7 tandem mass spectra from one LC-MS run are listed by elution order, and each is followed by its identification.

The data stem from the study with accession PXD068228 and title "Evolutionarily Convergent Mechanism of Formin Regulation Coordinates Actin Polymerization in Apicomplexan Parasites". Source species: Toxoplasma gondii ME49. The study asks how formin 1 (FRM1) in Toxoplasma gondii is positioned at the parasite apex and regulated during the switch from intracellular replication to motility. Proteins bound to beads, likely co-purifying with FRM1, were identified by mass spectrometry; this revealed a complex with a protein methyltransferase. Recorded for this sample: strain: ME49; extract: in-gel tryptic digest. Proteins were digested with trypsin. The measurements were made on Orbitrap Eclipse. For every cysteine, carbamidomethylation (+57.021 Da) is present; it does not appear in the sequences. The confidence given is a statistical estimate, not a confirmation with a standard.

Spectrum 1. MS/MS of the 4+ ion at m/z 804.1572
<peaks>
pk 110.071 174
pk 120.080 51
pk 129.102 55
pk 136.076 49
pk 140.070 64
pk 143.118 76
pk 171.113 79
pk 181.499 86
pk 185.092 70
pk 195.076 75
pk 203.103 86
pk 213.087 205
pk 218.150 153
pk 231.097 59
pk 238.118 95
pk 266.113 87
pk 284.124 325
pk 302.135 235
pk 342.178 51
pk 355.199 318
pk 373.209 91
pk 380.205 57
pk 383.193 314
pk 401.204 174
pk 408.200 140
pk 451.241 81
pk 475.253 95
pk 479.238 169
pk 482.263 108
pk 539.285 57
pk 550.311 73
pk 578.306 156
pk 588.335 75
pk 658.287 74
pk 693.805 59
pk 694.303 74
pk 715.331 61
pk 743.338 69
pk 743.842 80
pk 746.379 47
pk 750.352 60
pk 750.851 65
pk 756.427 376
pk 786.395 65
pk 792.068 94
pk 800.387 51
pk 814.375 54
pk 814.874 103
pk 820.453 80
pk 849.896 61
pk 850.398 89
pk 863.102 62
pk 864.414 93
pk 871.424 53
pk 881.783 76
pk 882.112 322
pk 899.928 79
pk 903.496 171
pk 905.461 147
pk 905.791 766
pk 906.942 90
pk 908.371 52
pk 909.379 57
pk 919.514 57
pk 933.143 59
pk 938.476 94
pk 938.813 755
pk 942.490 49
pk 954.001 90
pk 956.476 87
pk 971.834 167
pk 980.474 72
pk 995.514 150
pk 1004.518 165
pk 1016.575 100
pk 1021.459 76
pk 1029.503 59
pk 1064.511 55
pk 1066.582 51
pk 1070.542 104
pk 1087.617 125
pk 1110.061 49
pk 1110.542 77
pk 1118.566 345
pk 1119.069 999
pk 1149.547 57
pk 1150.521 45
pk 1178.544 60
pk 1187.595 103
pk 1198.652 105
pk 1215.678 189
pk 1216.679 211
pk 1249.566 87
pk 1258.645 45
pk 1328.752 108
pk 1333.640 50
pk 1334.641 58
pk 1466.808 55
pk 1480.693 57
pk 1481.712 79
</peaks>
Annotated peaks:
mz,ion
218.150,y2
475.253,y5
588.335,y6
756.427,y8
903.496,y9
1016.575,y10
1087.617,y11
1215.678,y12
1328.752,y13
1118.566,y22^2
881.783,y27^3
905.461,y28^3
938.476,y29^3
231.097,b2
302.135,b3
401.204,b4
956.476,b30^3
129.102,y1-H2O
1198.652,y12-NH3
1110.061,y22-NH3^2
213.087,b2-H2O
284.124,b3-H2O
383.193,b4-H2O
482.263,b5-H2O
203.103,a2
373.209,a4
539.285,internal PALGAE
110.071,H immonium
120.080,F immonium
1216.679,y12 isotope
Best candidate: ETAVVAGAAAHPGAEACNAHIQALFPALGAEAK
Match confidence: secure
Alternative assignments: -
Theoretical neutral mass: 3212.6037 Da
Intensity explained: 35%
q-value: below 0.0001
Neutral mass: 3212.600 Da
Order taken from the database: E1-T2, G7-H11, P12-H20, P26-A27, G29-A30, A32-K33

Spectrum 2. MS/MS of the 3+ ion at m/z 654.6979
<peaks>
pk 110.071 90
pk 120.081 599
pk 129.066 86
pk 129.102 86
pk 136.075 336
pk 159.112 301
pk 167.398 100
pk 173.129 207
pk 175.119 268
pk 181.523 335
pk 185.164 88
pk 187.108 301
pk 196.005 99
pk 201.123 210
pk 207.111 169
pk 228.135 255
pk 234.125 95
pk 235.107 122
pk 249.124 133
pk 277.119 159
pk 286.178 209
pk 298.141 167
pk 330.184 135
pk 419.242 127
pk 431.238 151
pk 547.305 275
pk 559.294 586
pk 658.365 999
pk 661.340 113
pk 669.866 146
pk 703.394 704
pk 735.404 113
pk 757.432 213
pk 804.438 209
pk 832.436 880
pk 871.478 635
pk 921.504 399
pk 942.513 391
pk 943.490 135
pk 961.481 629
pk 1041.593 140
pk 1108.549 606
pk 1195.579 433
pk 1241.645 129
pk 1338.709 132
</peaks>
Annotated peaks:
mz,ion
175.119,y1
431.238,y3
559.294,y4
658.365,y5
757.432,y6
871.478,y7
942.513,y8
1041.593,y9
1241.645,y11
1338.709,y12
669.866,y12^2
187.108,b2
286.178,b3
921.504,b9
661.340,y12-NH3^2
159.112,a2
228.135,internal VQ
298.141,internal PAE
Best candidate: SVVQPLPAEVANVVQQQR
Match confidence: secure
Alternative assignments: -
Theoretical neutral mass: 1961.0694 Da
Intensity explained: 44%
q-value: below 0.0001
Neutral mass: 1961.072 Da
Order taken from the database: S1-V2, Q4-L6, A8-E9
Likely interfering peptide: LSFEEGVQMLR/2 at m/z 654.84, with b2 201.123, y3 419.242, y4 547.305, y6 703.394, y7 832.436, y8 961.481, y9 1108.549, y10 1195.579

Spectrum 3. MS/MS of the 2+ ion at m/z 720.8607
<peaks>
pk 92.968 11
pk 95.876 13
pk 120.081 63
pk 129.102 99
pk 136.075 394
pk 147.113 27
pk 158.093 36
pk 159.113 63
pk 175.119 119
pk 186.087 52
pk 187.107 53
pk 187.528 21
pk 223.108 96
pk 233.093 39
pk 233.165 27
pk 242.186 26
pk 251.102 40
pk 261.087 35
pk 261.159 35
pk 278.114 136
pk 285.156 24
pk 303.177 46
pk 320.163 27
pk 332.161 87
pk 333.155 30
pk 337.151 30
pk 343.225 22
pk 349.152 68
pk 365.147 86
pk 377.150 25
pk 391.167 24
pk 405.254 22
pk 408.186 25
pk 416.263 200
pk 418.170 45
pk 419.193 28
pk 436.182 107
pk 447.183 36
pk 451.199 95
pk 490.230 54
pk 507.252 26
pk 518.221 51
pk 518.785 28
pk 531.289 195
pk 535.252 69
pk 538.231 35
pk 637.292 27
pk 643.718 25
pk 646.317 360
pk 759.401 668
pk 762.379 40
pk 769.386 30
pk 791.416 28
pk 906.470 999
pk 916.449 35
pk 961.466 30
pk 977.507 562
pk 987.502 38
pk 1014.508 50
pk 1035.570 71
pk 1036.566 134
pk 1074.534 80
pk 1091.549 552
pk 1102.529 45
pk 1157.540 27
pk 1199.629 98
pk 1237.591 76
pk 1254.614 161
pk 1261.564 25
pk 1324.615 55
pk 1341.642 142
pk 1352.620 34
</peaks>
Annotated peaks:
mz,ion
175.119,y1
303.177,y2
416.263,y3
531.289,y4
646.317,y5
759.401,y6
906.470,y7
977.507,y8
1091.549,y9
1254.614,y10
1341.642,y11
187.107,b2
535.252,b5
158.093,y1-NH3
1237.591,y10-NH3
1324.615,y11-NH3
332.161,b3-H2O
447.183,b4-NH3
518.221,b5-NH3
159.113,a2
186.087,internal NA
223.108,internal SY-CO
233.093,internal SY-H2O
233.165,internal FL-CO
251.102,internal SY
261.159,internal FL
278.114,internal YN
333.155,internal NAF
349.152,internal YNA
365.147,internal SYN
436.182,internal SYNA
120.081,F immonium
136.075,Y immonium
Best candidate: VSYNAFLDDLQR
Match confidence: secure
Alternative assignments: -
Theoretical neutral mass: 1439.7045 Da
Intensity explained: 79%
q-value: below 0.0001
Neutral mass: 1439.707 Da
Order taken from the database: none

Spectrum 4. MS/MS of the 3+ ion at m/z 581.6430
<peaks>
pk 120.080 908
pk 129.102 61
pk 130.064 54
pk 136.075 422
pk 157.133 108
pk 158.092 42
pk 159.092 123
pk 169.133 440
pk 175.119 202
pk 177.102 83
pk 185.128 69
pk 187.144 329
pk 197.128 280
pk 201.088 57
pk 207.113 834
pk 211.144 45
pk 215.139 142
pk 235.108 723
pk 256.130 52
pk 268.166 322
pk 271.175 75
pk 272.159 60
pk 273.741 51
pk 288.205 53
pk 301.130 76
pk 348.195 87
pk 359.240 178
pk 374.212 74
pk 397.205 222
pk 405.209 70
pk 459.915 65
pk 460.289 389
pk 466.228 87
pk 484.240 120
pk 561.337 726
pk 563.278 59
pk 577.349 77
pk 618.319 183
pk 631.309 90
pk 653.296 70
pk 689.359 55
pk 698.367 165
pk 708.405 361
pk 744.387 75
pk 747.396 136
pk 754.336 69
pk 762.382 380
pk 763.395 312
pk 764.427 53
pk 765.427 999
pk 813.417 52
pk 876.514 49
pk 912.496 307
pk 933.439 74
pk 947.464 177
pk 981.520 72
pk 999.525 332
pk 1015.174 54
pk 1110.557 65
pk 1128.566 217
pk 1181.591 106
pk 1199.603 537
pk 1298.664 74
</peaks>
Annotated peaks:
mz,ion
175.119,y1
288.205,y2
359.240,y3
460.289,y4
561.337,y5
708.405,y6
765.427,y7
912.496,y8
999.525,y9
1128.566,y10
1199.603,y11
1298.664,y12
698.367,y13^2
235.108,b2
348.195,b3
744.387,b7
158.092,y1-NH3
271.175,y2-NH3
374.212,y7-H2O^2
981.520,y9-H2O
1110.557,y10-H2O
1181.591,y11-H2O
689.359,y13-H2O^2
813.417,b8-H2O
207.113,a2
157.133,internal AL-CO
169.133,internal PV-CO
185.128,internal AL
197.128,internal PV
201.088,internal AE
211.144,internal LP
268.166,internal PVA
484.240,internal PVAES
631.309,internal PVAESF
120.080,F immonium
136.075,Y immonium
Best candidate: AYLPVAESFGFTTALR
Match confidence: secure
Alternative assignments: -
Theoretical neutral mass: 1741.9039 Da
Intensity explained: 75%
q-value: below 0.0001
Neutral mass: 1741.907 Da
Order taken from the database: A1-Y2

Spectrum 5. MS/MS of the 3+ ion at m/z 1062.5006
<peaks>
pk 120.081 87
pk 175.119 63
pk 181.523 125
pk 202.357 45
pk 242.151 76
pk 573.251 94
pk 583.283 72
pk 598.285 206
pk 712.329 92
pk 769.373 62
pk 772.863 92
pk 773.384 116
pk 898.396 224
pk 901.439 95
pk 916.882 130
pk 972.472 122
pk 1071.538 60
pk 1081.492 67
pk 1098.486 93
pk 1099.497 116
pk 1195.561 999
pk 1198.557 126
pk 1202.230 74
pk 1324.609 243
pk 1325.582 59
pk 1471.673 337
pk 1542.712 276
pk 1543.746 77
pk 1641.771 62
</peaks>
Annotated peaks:
mz,ion
175.119,y1
583.283,y5
712.329,y6
898.396,y8
1195.561,y11
598.285,y11^2
1324.609,y12
1471.673,y13
1542.712,y14
1641.771,y15
242.151,b2
573.251,b5
769.373,b7
1099.497,b11
1198.557,b12
1081.492,b11-H2O
120.081,F immonium
Best candidate: IQDSEPVGGSEVFQAVAFEPSIGEESSFSR
Match confidence: secure
Alternative assignments: -
Theoretical neutral mass: 3184.4837 Da
Intensity explained: 75%
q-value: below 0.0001
Neutral mass: 3184.480 Da
Order taken from the database: I1-Q2, D3-E5, P6-V7, G8-E11, F13-A15, P20-I22, G23-E24, S26-S29

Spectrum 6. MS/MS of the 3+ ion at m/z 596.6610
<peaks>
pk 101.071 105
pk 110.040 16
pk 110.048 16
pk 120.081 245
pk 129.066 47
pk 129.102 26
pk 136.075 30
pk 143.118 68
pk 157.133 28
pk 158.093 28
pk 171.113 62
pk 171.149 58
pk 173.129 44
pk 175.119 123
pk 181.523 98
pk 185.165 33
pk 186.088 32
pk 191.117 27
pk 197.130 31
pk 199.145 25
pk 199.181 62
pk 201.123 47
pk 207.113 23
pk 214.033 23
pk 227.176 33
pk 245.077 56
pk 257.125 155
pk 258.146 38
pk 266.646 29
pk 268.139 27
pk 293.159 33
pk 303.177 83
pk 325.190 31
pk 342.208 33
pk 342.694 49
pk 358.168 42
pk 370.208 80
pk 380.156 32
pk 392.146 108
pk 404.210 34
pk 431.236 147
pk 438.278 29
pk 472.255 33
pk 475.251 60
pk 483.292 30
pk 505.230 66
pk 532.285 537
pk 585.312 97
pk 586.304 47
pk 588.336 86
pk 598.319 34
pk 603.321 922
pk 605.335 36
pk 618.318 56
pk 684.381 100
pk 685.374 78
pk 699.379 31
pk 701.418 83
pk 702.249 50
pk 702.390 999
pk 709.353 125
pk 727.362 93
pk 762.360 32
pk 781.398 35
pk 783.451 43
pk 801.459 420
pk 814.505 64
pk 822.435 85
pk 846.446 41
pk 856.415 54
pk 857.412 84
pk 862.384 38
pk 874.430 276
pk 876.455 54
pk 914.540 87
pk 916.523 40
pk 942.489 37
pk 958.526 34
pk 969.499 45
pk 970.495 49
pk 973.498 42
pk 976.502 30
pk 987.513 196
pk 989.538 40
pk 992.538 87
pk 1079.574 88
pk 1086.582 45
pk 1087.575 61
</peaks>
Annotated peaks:
mz,ion
175.119,y1
303.177,y2
431.236,y3
532.285,y4
266.646,y4^2
603.321,y5
702.390,y6
801.459,y7
914.540,y8
129.066,b2
257.125,b3
370.208,b4
483.292,b5
598.319,b6
727.362,b7
874.430,b8
987.513,b9
1086.582,b10
158.093,y1-NH3
585.312,y5-H2O
293.159,y5-H2O^2
684.381,y6-H2O
342.694,y6-H2O^2
783.451,y7-H2O
709.353,b7-H2O
856.415,b8-H2O
857.412,b8-NH3
969.499,b9-H2O
970.495,b9-NH3
101.071,a2
143.118,internal VA-CO
171.113,internal VA
171.149,internal VV-CO
186.088,internal GQ
199.145,internal VV
199.181,internal LL-CO
227.176,internal LL
245.077,internal DE
392.146,internal DEF
505.230,internal LDEF
120.081,F immonium
Best candidate: AGQLLDEFLVVATQQR
Match confidence: secure
Alternative assignments: -
Theoretical neutral mass: 1786.9577 Da
Intensity explained: 74%
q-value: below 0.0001
Neutral mass: 1786.961 Da
Order taken from the database: A1-G2

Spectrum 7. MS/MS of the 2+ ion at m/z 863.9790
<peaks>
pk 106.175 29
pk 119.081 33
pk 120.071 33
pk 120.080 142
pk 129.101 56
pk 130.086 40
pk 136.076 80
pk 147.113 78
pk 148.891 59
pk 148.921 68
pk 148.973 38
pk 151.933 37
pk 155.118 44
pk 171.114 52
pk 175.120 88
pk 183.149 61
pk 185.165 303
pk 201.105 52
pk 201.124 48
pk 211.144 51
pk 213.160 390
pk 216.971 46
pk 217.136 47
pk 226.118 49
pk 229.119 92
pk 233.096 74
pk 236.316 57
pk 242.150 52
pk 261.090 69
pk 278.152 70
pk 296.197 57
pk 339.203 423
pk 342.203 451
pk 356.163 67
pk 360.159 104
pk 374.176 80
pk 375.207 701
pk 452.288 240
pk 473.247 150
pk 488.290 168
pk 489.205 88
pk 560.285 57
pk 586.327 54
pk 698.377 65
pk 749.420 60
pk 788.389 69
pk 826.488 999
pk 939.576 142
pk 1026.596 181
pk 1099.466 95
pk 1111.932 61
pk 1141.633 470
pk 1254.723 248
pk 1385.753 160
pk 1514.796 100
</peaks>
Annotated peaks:
mz,ion
147.113,y1
278.152,y2
375.207,y3
488.290,y4
826.488,y7
939.576,y8
1026.596,y9
1141.633,y10
1254.723,y11
1385.753,y12
1514.796,y13
213.160,b2
342.203,b3
473.247,b4
586.327,b5
788.389,b7
129.101,y1-H2O
130.086,y1-NH3
185.165,a2
183.149,internal LP-CO
201.124,internal SL
211.144,internal LP
229.119,internal VE
233.096,internal EM-CO
242.150,internal LQ
261.090,internal EM
339.203,internal PLQ
356.163,internal EML-H2O
360.159,internal VEM
374.176,internal EML
452.288,internal LPLQ
489.205,internal EMLD
Best candidate: LVEMLDSLPLQIPMK
Match confidence: secure
Alternative assignments: -
Theoretical neutral mass: 1725.9409 Da
Intensity explained: 82%
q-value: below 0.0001
Neutral mass: 1725.943 Da
Order taken from the database: L1-V2, P9-Q11